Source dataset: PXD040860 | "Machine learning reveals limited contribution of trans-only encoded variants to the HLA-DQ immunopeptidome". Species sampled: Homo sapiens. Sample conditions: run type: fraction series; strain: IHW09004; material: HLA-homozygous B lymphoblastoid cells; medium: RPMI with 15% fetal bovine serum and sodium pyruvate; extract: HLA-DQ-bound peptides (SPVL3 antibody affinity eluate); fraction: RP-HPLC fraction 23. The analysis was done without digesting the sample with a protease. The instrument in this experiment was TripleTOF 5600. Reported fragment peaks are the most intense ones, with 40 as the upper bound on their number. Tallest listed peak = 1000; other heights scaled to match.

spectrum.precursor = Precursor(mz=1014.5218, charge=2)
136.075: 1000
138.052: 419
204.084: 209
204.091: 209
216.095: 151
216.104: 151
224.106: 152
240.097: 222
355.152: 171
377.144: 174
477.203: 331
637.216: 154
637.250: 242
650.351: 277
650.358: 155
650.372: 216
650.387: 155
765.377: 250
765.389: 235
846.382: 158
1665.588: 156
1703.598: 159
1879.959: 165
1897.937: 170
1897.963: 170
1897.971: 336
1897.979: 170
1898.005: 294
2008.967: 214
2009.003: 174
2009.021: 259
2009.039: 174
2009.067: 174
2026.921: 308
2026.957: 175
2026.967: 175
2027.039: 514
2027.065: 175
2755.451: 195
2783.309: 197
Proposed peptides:
  EPRFISVGYVDDTQFVR, probability 0.60
  none of these, probability 0.40
What each peak is: 136.075 = imm Y, 650.358 = y5, 765.389 = y6